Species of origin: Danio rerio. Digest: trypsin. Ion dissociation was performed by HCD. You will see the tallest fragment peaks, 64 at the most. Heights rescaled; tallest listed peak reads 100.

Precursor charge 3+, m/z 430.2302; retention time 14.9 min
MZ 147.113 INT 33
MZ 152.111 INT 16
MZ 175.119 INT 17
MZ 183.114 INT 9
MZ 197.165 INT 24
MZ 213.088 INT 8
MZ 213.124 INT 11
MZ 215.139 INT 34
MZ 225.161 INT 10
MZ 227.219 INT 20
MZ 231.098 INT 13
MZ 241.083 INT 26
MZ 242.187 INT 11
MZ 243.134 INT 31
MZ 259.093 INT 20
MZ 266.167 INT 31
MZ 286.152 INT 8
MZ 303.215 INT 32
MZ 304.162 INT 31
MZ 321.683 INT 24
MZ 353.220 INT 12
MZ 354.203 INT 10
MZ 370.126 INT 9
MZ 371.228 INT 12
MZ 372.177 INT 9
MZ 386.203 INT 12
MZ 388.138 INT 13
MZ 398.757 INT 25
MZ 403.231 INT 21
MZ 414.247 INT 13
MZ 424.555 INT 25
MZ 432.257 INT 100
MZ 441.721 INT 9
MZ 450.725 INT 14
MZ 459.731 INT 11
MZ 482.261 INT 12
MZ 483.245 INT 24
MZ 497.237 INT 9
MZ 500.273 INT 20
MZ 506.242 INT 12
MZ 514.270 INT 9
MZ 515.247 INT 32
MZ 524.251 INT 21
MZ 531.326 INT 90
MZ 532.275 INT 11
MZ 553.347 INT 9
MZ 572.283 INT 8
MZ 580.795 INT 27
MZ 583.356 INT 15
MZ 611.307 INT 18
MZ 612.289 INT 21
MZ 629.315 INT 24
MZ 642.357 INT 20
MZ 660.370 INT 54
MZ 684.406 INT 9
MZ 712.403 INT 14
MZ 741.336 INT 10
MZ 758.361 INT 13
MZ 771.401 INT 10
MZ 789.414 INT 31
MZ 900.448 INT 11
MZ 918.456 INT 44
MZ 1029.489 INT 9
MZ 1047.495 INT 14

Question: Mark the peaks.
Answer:
147.11	y1
152.11	y2^2
215.14	internal LE-CO
225.16	b2-NH3
231.10	internal EE-CO
241.08	internal EE-H2O
242.19	b2
243.13	internal LE
259.09	internal EE
266.17	y4^2
286.15	internal ER
303.22	y2
321.68	y5-H2O^2
353.22	b3-H2O
354.20	b3-NH3
370.13	internal EEE-H2O
371.23	b3
372.18	internal LEE
386.20	y6-H2O^2
388.14	internal EEE
414.25	y3-H2O
424.56	parent-NH3^3
432.26	y3
450.73	y7-H2O^2
459.73	y7^2
482.26	b4-H2O
483.25	b4-NH3
500.27	b4
515.25	y8-H2O^2
524.25	y8^2
531.33	y4
572.28	y9-NH3^2
580.80	y9^2
611.31	b5-H2O
612.29	b5-NH3
629.32	b5
642.36	y5-H2O
660.37	y5
741.34	b6-NH3
758.36	b6
771.40	y6-H2O
789.41	y6
900.45	y7-H2O
918.46	y7
1029.49	y8-H2O
1047.50	y8

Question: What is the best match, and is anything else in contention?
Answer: KLEEEEVERK
Estimated confidence: 0.99

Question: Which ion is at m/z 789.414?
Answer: m/z: 789.414 | Ion: y6 | Description: the last 6 residues (EEVERK), charge 1+

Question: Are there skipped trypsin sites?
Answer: Uncut after K1 and R9; total 2.